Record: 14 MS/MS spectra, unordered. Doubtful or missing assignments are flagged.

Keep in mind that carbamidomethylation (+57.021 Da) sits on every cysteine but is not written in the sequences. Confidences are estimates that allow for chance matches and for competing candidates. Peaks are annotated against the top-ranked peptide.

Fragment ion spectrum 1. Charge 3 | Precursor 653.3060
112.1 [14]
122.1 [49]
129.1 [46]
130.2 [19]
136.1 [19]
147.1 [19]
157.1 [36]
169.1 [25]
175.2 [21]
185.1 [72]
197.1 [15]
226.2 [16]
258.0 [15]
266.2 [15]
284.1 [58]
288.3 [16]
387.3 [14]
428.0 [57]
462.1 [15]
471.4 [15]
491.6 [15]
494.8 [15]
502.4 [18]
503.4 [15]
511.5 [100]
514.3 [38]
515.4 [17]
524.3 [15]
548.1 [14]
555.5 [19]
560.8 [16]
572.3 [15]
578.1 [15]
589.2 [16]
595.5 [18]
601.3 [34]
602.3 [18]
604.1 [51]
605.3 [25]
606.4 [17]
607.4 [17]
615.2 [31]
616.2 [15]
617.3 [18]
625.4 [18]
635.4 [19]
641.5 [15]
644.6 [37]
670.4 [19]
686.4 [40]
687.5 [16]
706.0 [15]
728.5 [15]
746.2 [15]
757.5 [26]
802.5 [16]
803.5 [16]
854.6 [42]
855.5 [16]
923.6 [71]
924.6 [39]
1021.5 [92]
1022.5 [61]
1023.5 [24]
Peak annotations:
* 157.1 = y1-H2O
* 175.2 = y1
* 288.3 = y2
* 387.3 = b4
* 428.0 = y8++
* 471.4 = y9++
* 514.3 = y4
* 515.4 = y4 M+1
* 601.3 = b12++
* 615.2 = y5
* 616.2 = y5 M+1
* 686.4 = y6
* 687.5 = y6 M+1
* 757.5 = y7
* 854.6 = y8
* 855.5 = y8 M+1
Top hit: GNKSPS[Phospho]PPDGSPAATPEIR (confidence 0.50) / GNKS[Phospho]PSPPDGSPAATPEIR (confidence 0.40) / GNKSPSPPDGS[Phospho]PAATPEIR (confidence 0.05)
Observed mass: 1956.896 Da

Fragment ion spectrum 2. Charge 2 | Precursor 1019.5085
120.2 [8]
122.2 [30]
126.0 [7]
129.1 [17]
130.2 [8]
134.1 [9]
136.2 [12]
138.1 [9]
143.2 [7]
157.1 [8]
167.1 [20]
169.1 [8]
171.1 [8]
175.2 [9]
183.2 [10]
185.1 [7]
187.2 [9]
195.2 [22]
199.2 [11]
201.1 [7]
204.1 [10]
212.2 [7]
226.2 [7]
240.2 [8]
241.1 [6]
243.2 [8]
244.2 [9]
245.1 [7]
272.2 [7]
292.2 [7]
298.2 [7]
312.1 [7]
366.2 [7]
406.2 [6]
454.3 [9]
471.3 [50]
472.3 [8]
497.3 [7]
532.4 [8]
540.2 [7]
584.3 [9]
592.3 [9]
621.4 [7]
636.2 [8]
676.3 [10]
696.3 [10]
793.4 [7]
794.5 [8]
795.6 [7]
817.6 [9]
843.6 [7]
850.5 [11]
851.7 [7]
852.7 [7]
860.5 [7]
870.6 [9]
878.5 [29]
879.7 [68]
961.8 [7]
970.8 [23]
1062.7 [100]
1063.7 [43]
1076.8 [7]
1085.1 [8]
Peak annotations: no ion series assigned
Top hit: unknown
Observed mass: 2037.002 Da

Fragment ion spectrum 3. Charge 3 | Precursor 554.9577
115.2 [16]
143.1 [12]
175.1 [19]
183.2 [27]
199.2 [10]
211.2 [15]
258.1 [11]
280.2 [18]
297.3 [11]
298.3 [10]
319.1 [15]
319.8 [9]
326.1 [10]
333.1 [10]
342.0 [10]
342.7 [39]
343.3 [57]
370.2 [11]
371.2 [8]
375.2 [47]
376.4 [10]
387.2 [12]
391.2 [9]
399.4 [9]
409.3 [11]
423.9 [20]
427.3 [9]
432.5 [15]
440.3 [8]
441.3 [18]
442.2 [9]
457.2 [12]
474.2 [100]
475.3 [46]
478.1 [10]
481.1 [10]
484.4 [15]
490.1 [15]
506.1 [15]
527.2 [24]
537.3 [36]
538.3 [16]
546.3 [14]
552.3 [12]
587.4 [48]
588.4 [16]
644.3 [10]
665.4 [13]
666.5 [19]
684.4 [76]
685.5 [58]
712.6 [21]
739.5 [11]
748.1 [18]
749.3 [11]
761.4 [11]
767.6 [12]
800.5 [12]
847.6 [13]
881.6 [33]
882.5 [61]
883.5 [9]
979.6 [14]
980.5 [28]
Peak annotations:
* 115.2 = a2
* 143.1 = b2
* 175.1 = y1
* 342.7 = y6++
* 370.2 = b4
* 375.2 = y3
* 376.4 = y3 M+1
* 423.9 = b8-H2O++
* 441.3 = b9-H3PO4++
* 457.2 = y4-NH3
* 474.2 = y4
* 490.1 = b10-H3PO4++ or b9++
* 552.3 = b6-H3PO4
* 587.4 = y5
* 588.4 = y5 M+1
* 665.4 = b7-H3PO4
* 684.4 = y6
* 881.6 = b9-H3PO4
Top hit: AAARLS[Phospho]LTDPLVAER (confidence 0.90) / AAARLSLT[Phospho]DPLVAER (confidence 0.05)
Observed mass: 1661.851 Da

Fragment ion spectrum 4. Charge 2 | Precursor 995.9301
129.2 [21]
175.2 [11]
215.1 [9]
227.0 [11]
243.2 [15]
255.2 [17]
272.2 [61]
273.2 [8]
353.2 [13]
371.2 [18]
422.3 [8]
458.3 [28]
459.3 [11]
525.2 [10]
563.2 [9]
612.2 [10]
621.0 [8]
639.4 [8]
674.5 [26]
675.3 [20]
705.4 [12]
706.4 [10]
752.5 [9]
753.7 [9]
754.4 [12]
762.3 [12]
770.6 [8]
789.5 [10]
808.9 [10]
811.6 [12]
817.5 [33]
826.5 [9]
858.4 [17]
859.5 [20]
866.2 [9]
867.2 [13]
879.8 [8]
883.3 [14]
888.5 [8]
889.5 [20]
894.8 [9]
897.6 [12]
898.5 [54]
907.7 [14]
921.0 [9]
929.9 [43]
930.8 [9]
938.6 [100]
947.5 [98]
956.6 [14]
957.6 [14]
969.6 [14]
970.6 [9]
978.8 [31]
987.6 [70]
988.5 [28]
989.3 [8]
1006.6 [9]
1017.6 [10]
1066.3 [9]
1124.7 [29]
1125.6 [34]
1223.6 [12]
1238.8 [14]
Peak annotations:
* 175.2 = y1
* 215.1 = a2
* 243.2 = b2
* 255.2 = y2-NH3
* 272.2 = y2
* 353.2 = b3-H2O or y3-H2O
* 371.2 = b3 or y3
* 458.3 = y4
* 459.3 = y4 M+1
* 525.2 = b5-NH3
* 639.4 = b6-NH3
* 674.5 = y6
* 789.5 = y7
* 858.4 = y8-H3PO4
* 888.5 = b8-H2O
* 889.5 = b8-NH3
* 956.6 = y8
* 1017.6 = b9-H2O
Top hit: EIQNGNLHES[Phospho]DSESVPR (confidence 0.90) / EIQNGNLHESDS[Phospho]ESVPR (confidence 0.05)
Observed mass: 1989.846 Da

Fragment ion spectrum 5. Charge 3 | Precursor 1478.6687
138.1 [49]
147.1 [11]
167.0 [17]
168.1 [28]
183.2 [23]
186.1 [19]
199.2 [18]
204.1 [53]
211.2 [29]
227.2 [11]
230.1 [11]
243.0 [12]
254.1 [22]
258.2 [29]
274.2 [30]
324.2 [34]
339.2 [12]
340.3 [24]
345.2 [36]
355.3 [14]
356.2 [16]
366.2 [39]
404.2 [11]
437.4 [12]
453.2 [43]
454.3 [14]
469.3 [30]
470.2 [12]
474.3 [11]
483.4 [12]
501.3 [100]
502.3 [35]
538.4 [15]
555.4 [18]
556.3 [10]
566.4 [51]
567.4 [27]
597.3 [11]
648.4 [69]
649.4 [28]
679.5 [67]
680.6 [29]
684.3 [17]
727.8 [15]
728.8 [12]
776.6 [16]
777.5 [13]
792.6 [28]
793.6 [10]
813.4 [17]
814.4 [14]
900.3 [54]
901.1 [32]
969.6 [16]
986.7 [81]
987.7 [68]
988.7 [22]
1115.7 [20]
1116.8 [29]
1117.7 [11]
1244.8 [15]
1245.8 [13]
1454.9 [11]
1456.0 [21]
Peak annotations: no ion series assigned
Top hit: none found
Observed mass: 4432.984 Da

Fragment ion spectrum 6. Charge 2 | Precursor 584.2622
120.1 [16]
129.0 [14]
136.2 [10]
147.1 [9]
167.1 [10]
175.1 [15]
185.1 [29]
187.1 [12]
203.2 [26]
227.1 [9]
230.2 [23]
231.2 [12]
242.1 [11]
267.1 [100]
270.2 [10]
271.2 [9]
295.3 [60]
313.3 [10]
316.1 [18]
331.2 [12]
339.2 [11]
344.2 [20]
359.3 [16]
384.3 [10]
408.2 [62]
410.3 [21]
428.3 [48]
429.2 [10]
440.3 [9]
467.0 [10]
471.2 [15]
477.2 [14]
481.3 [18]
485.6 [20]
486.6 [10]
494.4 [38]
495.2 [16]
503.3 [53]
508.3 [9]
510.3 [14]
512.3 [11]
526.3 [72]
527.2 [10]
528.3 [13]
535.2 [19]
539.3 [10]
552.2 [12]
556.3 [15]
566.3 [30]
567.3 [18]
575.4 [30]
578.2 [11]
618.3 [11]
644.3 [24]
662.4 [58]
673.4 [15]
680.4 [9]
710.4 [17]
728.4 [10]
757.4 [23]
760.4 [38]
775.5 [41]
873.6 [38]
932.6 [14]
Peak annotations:
* 147.1 = y1
* 230.2 = y2-H3PO4
* 267.1 = a2
* 295.3 = b2
* 331.2 = y3-H3PO4
* 408.2 = b3
* 428.3 = y4-H3PO4
* 477.2 = b4-H2O
* 508.3 = y4-H2O
* 526.3 = y4
* 527.2 = y4 M+1
* 662.4 = y6-H3PO4
* 673.4 = y5
* 760.4 = y6
* 775.5 = y7-H3PO4
* 873.6 = y7
Top hit: M[Oxidation]FLSFPTT[Phospho]K (confidence 0.85) / M[Oxidation]FLSFPT[Phospho]TK (confidence 0.10)
Observed mass: 1166.510 Da

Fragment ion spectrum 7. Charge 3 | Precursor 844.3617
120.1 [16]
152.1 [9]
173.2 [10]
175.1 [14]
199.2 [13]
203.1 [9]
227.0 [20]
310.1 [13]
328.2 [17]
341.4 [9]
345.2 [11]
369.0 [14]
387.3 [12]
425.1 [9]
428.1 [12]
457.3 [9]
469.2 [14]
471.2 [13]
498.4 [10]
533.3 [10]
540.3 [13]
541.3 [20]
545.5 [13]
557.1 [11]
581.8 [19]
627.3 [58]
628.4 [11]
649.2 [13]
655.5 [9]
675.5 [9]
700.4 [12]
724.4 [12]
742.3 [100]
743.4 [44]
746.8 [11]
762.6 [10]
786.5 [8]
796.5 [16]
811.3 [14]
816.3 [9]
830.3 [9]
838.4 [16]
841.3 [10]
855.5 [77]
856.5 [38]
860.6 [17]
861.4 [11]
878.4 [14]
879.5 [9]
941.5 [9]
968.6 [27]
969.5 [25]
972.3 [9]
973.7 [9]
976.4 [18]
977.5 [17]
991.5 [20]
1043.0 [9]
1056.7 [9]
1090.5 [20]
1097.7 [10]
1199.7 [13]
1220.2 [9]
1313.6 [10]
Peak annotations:
* 120.1 = imm F
* 175.1 = y1
* 469.2 = y3
* 540.3 = y4
* 627.3 = y5
* 628.4 = y5 M+1
* 742.3 = y6
* 743.4 = y6 M+1
* 811.3 = b7-H2O
* 855.5 = y7
* 856.5 = y7 M+1
* 878.4 = b8-H3PO4
* 879.5 = b8-H3PO4 M+1
* 968.6 = y8
* 976.4 = b8
* 991.5 = b9-H3PO4
* 1090.5 = y18++
* 1097.7 = b19++ or y9
* 1313.6 = y11
Top hit: S[Phospho]PSQDFSFIEDTEILDSAMYR (confidence 0.85) / SPS[Phospho]QDFSFIEDTEILDSAMYR (confidence 0.10) / SPSQDFS[Phospho]FIEDTEILDSAMYR (confidence 0.05)
Observed mass: 2530.063 Da

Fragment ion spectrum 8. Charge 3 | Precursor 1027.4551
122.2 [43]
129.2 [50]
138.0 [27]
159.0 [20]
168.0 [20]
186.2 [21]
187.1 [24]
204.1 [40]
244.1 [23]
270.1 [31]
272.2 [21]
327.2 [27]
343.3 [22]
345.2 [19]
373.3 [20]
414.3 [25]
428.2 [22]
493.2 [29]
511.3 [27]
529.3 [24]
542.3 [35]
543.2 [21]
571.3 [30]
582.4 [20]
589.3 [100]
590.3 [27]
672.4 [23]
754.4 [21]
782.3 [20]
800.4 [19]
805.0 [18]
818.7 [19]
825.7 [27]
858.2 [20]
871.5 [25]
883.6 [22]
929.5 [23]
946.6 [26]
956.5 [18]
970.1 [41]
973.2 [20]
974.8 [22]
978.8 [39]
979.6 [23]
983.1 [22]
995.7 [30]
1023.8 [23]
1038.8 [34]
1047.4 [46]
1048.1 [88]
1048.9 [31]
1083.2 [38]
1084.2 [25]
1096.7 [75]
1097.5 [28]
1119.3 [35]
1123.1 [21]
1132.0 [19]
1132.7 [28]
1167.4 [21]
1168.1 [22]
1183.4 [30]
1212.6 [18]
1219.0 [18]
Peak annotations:
* 129.2 = y1-H2O
* 159.0 = a2
* 187.1 = b2
* 244.1 = b3
* 327.2 = b4-H2O
* 345.2 = b4
* 428.2 = b5-H2O
* 571.3 = y5-H2O
* 589.3 = y5
* 590.3 = y5 M+1
* 672.4 = y6-H3PO4
* 800.4 = b9-H2O
* 871.5 = b10-H2O
* 929.5 = y9-H3PO4
* 956.5 = y8
* 978.8 = b30+++
* 1048.1 = y20++
* 1083.2 = y22-H3PO4++ or b24-NH3++
* 1096.7 = y21++
* 1132.0 = y22++
* 1167.4 = y23++
* 1183.4 = y24-H3PO4++
* 1212.6 = y11
Top hit: GEGTTTAEAAPATGSKPDEPGKAGET[Phospho]PSEEK (confidence 0.95)
Observed mass: 3079.343 Da

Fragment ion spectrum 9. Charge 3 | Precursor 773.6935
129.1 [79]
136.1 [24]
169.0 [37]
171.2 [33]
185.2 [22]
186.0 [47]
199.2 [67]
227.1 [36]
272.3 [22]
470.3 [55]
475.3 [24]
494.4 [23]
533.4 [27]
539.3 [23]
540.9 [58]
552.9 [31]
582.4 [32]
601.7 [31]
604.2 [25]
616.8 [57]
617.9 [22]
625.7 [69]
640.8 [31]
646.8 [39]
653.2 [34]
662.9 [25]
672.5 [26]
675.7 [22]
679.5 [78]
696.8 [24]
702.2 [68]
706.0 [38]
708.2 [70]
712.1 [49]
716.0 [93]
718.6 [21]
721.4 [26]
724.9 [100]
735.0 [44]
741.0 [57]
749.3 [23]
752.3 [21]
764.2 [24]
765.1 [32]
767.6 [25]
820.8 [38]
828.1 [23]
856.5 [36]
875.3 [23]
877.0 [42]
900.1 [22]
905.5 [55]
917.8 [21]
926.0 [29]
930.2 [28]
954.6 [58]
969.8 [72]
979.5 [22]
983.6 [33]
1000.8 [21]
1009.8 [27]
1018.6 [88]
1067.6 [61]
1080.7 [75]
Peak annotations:
* 186.0 = b2
* 272.3 = y2
* 475.3 = y8++
* 601.7 = y10++
* 712.1 = y19+++
* 716.0 = b20+++
* 741.0 = p-H3PO4+++
* 820.8 = y14++
* 926.0 = y16++
* 954.6 = y17++
* 1067.6 = y19++
Top hit: GQPEGPLPSSS[Phospho]PRS[Phospho]PSGLRPR (confidence 0.55) / GQPEGPLPSSS[Phospho]PRSPS[Phospho]GLRPR (confidence 0.15) / GQPEGPLPSS[Phospho]SPRS[Phospho]PSGLRPR (confidence 0.10) / GQPEGPLPS[Phospho]SSPRS[Phospho]PSGLRPR (confidence 0.05)
Observed mass: 2318.059 Da

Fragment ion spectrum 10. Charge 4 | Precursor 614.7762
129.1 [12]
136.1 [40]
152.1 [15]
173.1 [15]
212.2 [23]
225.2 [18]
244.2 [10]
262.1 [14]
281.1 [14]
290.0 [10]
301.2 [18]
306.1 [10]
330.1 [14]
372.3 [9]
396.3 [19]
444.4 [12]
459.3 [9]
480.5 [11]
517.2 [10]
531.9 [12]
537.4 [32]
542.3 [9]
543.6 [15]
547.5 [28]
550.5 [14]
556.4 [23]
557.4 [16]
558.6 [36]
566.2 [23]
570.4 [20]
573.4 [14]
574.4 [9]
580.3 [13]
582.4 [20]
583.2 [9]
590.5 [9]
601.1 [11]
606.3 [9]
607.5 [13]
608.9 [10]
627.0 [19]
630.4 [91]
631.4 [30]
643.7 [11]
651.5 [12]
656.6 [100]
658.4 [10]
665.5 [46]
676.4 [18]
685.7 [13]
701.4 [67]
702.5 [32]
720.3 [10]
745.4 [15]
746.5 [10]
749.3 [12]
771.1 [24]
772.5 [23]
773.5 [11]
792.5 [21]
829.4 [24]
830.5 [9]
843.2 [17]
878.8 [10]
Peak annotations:
* 129.1 = y1-H2O
* 225.2 = b2
* 244.2 = y2
* 301.2 = y3
* 372.3 = y4
* 444.4 = b8++
* 459.3 = y5
* 558.6 = b10++
* 573.4 = y6
* 590.5 = p-H3PO4++++
* 630.4 = y7
* 631.4 = y7 M+1
* 656.6 = b12-H2O++
* 665.5 = b12++
* 701.4 = y8
* 702.5 = y8 M+1
* 772.5 = y9
* 773.5 = y9 M+1
* 829.4 = y10
* 830.5 = y10 M+1
* 843.2 = b16++
Top hit: SHTS[Phospho]EGAHLDITPNSGAAGNSAGPK (confidence 0.30) / SHTSEGAHLDIT[Phospho]PNSGAAGNSAGPK (confidence 0.25) / SHT[Phospho]SEGAHLDITPNSGAAGNSAGPK (confidence 0.25) / S[Phospho]HTSEGAHLDITPNSGAAGNSAGPK (confidence 0.20)
Observed mass: 2455.076 Da

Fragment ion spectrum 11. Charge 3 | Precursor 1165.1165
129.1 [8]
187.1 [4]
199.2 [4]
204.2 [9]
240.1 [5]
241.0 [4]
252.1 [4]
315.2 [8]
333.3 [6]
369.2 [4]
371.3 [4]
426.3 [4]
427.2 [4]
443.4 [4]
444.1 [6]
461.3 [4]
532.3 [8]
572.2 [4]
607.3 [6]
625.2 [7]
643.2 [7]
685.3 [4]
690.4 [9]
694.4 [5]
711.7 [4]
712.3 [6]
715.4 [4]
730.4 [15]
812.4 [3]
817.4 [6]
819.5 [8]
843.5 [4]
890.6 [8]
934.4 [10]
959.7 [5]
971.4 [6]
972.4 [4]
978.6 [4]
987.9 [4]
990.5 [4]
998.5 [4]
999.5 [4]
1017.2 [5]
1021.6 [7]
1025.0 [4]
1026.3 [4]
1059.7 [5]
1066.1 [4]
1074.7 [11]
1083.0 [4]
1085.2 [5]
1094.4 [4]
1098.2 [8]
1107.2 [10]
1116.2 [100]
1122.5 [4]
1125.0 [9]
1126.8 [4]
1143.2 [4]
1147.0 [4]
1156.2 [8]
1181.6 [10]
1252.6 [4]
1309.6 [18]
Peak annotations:
* 129.1 = y1-H2O
* 204.2 = y2
* 315.2 = y3-H2O
* 333.3 = y3
* 443.4 = y4-H2O
* 461.3 = y4
* 532.3 = y5
* 690.4 = y7
* 730.4 = b9-H2O
* 817.4 = b10-H3PO4
* 819.5 = y8
* 934.4 = y9
* 1021.6 = y10
* 1181.6 = y11
* 1252.6 = y12
* 1309.6 = y13
Top hit: EGGGDSSASS[Phospho]PTEEEQEQGEIGACSDEGTAQEGK (confidence 0.35) / EGGGDSS[Phospho]ASSPTEEEQEQGEIGACSDEGTAQEGK (confidence 0.20) / EGGGDS[Phospho]SASSPTEEEQEQGEIGACSDEGTAQEGK (confidence 0.15) / EGGGDSSAS[Phospho]SPTEEEQEQGEIGACSDEGTAQEGK (confidence 0.15)
Observed mass: 3492.328 Da

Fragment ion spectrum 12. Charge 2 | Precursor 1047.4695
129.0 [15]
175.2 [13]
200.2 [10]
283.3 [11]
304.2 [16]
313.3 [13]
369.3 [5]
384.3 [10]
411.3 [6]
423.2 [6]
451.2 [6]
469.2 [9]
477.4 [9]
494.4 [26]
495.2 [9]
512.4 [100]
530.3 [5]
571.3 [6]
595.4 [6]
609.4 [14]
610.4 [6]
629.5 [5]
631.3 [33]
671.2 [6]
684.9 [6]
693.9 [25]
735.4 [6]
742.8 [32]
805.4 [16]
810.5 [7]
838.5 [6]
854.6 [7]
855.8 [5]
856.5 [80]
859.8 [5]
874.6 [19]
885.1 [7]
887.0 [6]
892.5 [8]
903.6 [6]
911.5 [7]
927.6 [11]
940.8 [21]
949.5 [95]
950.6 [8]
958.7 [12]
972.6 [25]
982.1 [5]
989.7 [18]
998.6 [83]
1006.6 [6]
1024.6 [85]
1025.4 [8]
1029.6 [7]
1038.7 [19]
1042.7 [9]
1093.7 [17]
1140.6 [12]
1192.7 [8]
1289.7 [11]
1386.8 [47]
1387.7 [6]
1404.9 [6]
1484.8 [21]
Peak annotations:
* 175.2 = y1
* 200.2 = b2
* 283.3 = b3-H3PO4
* 304.2 = y2
* 411.3 = b4-H3PO4
* 512.4 = b5-H3PO4
* 609.4 = b6-H3PO4
* 610.4 = b5
* 631.3 = y5
* 693.9 = y13-H3PO4++
* 742.8 = y13++
* 805.4 = b8-H3PO4
* 838.5 = y7-H2O
* 856.5 = y7
* 903.6 = b8
* 911.5 = b17-H3PO4++
* 927.6 = y8
* 972.6 = b9-H3PO4
* 998.6 = p-H3PO4++
* 1006.6 = y9-H2O
* 1024.6 = y9
* 1025.4 = y9 M+1
* 1038.7 = p-H2O++
* 1093.7 = y10-H3PO4
* 1140.6 = b11-H3PO4
* 1192.7 = y11-H3PO4
* 1289.7 = y12-H3PO4
* 1386.8 = y13-H3PO4
* 1484.8 = y13
Top hit: AKT[Phospho]QTPPVS[Phospho]PAPQPTEER (confidence 0.60) / AKTQT[Phospho]PPVS[Phospho]PAPQPTEER (confidence 0.40)
Observed mass: 2092.924 Da

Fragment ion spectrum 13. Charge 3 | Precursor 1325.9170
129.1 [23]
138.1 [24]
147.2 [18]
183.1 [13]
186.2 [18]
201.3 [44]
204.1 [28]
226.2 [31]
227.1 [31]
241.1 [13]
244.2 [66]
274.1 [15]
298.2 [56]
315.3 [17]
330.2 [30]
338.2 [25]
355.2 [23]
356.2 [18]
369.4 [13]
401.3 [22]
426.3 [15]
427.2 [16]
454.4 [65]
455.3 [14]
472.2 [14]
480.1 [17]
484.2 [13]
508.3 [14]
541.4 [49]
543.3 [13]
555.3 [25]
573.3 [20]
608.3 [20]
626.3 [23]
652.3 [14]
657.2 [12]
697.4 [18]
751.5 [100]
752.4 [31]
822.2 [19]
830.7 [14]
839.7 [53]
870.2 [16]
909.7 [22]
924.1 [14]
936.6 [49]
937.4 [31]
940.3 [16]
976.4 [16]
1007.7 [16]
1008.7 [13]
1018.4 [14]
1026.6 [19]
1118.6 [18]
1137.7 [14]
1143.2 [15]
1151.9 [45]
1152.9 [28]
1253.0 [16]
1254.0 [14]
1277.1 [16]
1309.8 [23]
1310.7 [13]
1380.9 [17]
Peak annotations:
* 147.2 = y1
* 183.1 = b2-H2O
* 201.3 = b2
* 226.2 = y2-H2O
* 244.2 = y2
* 330.2 = b3
* 401.3 = b4
* 454.4 = y4
* 455.3 = y4 M+1
* 472.2 = b5
* 541.4 = y5
* 555.3 = b6-H2O
* 573.3 = b6
* 626.3 = b7-H2O
* 697.4 = b8-H2O
* 751.5 = y7
* 752.4 = y7 M+1
* 839.7 = y19++
* 936.6 = y10
* 937.4 = y10 M+1
* 1007.7 = y11
* 1008.7 = y11 M+1
* 1151.9 = y13
* 1152.9 = y13 M+1
* 1309.8 = y15
* 1310.7 = y15 M+1
* 1380.9 = y16
Top hit: AEEAATAAGADGERS[Phospho]GEEEEEEPEAAGTGSAGGAPLSPLPK (confidence 0.75) / AEEAAT[Phospho]AAGADGERSGEEEEEEPEAAGTGSAGGAPLSPLPK (confidence 0.10)
Observed mass: 3974.729 Da

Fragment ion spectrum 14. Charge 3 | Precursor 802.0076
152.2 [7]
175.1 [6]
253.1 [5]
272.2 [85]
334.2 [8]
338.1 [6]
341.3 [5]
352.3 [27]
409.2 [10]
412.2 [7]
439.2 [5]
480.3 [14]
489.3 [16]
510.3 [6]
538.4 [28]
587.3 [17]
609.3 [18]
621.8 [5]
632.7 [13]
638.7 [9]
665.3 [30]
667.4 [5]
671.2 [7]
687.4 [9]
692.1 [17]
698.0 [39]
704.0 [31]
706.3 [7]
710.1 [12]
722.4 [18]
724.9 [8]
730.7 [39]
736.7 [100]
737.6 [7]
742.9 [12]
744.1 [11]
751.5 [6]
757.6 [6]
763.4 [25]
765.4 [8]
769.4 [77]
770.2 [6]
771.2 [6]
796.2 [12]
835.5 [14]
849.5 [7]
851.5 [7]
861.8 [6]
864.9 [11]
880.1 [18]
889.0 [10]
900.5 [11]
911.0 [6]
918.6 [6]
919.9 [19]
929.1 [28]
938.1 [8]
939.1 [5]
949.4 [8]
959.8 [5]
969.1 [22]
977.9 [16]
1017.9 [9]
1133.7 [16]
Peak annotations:
* 175.1 = y1
* 272.2 = y2
* 334.2 = b3-H2O
* 341.3 = y3-H3PO4
* 352.3 = b3
* 409.2 = b4
* 412.2 = y4-H3PO4
* 439.2 = y3
* 480.3 = b5
* 510.3 = y4
* 538.4 = y10-H3PO4++
* 587.3 = y10++
* 609.3 = y5 or b6
* 621.8 = y11-H3PO4++
* 698.0 = y19-H3PO4+++
* 722.4 = b7
* 730.7 = y19+++
* 736.7 = y20-H3PO4+++ or y13-H3PO4++
* 765.4 = y7-H3PO4
* 769.4 = p-H3PO4+++
* 796.2 = p-H2O+++
* 835.5 = b8
* 949.4 = y17-H3PO4++
* 977.9 = y18-H3PO4++
* 1017.9 = b19-H3PO4++ or y18-H2O++
* 1133.7 = b11-H3PO4
Top hit: VDHGAEIITQS[Phospho]PGRSS[Phospho]VAS[Phospho]PR (confidence 0.50) / VDHGAEIITQS[Phospho]PGRS[Phospho]SVAS[Phospho]PR (confidence 0.45)
Observed mass: 2403.001 Da

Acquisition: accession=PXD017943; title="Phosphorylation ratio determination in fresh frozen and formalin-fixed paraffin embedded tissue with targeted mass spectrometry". Source organism: Homo sapiens. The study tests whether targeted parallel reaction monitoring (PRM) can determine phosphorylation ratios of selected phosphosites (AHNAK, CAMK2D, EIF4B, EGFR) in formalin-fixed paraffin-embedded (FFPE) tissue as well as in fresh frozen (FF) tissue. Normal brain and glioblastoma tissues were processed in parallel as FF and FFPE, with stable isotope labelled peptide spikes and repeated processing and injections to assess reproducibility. Which instrument? Orbitrap Fusion Lumos. The fragment scans are low resolution (about ±0.5 m/z).